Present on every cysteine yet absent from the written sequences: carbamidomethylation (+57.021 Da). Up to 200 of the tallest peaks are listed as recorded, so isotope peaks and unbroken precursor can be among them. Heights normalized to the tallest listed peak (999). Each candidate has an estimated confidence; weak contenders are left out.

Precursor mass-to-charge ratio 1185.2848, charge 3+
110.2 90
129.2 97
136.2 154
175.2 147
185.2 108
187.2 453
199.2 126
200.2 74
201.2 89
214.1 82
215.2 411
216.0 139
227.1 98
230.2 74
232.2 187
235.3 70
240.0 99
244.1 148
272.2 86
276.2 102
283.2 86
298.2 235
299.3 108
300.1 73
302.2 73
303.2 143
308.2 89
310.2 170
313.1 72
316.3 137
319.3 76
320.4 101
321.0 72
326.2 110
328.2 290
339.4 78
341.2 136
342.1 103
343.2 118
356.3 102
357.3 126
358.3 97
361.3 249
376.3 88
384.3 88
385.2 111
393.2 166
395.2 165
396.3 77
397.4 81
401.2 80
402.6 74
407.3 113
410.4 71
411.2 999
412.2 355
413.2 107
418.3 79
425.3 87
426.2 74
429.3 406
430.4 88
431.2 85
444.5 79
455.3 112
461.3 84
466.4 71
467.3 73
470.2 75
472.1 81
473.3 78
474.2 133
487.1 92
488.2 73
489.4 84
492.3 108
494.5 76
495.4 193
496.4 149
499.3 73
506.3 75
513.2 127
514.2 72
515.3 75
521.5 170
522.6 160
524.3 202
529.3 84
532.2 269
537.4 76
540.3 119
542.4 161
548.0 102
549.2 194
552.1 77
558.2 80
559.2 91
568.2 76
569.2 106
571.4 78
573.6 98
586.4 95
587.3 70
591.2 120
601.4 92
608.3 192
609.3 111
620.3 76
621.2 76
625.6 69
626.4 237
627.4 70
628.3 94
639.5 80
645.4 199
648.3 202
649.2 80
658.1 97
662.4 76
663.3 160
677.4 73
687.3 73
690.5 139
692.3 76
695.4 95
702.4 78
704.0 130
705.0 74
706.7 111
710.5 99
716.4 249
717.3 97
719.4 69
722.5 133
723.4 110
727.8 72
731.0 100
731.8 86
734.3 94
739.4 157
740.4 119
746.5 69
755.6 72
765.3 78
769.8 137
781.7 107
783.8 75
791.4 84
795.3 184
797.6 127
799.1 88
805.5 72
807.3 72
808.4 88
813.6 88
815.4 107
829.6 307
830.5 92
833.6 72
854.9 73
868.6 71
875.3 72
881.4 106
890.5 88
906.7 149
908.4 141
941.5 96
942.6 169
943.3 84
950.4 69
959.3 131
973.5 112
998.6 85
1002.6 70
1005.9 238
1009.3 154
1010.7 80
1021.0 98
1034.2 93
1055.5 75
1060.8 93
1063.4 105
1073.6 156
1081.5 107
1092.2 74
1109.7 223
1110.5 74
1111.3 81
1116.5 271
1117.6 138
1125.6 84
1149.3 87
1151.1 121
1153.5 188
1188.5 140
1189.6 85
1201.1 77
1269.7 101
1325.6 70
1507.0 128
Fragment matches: 110.2 (imm(H)), 175.2 (y1), 187.2 (a2), 215.2 (b2), 232.2 (y2), 303.2 (y3), 328.2 (b3), 411.2 (b4-H2O), 412.2 (b4-H2O isotope), 429.3 (b4), 430.4 (b4 isotope), 515.3 (y5-NH3), 542.4 (b5), 639.5 (b6), 645.4 (y6), 716.4 (y7), 717.3 (y7 isotope), 829.6 (y8), 830.5 (y8 isotope), 906.7 (y16++), 942.6 (y9), 1073.6 (y10), 1109.7 (y20++), 1507.0 (y27++)
Match: TLITLPENAHVM[+15.9949]PPLVIEDEHDMLLAITQAGR [very high]
Chemical formula: C156H257N41O49S2; Calculated monoisotopic mass: 3552.8320 Da; Precursor error: +0.2 ppm; Share of listed intensity explained: 23%; Order not shown by the fragments: T1-L2, E7-M12, P13-V16, I17-D22, I27-Q29

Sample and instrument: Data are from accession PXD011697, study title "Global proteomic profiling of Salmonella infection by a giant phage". Experimental condition: organism: Salmonella enterica serovar Typhimurium; material: cells; medium: M9CA medium with glucose. The digest was prepared with trypsin. MS instrument: Orbitrap Fusion Lumos. Expect fragment mass errors of up to 0.5 m/z.